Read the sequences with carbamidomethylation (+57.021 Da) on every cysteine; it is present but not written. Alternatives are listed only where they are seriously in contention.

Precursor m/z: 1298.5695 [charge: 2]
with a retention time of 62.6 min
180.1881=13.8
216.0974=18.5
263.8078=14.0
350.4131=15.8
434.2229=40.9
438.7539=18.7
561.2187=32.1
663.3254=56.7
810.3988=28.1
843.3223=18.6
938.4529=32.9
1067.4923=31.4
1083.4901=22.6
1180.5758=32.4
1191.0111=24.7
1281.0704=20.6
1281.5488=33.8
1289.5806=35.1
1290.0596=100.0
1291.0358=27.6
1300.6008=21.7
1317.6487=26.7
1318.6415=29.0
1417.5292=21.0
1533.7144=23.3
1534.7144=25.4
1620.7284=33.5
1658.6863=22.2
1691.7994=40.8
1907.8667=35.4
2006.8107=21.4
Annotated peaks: 434.2229 [y4] | 663.3254 [y6 +TQ] | 810.3988 [y7 +F] | 938.4529 [y8 +Q] | 1067.4923 [y9 +E] | 1180.5758 [y10 +L] | 1317.6487 [y11 +H] | 1533.7144 [y13 +SE] | 1620.7284 [y14 +S] | 1691.7994 [y15 +A] | 1907.8667 [y17 +SE] | 1191.0111 [y21 2+] | 216.0974 [b2 +SQ] | 561.2187 [b5 +SEE] | 1658.6863 [b15] | 1300.6008 [y11-NH3] | 1289.5806 [p-H2O 2+] | 1290.0596 [p-NH3 2+] | 1318.6415 [y11 isotope] | 1534.7144 [y13 isotope]
Match: SQSEEQSEASSEHLEQFTQSAEK
Estimated confidence: secure
Formula: C105H162N30O47; Calculated mass: 2595.1209 Da; Matched intensity: 75%; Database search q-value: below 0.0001; Organism: Mus musculus; Measured neutral mass: 2595.124 Da

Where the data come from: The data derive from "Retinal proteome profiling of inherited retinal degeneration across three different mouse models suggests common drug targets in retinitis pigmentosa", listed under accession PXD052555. Source species: Mus musculus. Sample conditions: material: retina; genotype: wild type; health: healthy; time: postnatal day 38; setting: dark rearing to postnatal day 28, then cyclic light rearing for 9 days; sex: female. The proteins had been digested by trypsin. Instrument used: Q Exactive. Fragmentation used: HCD.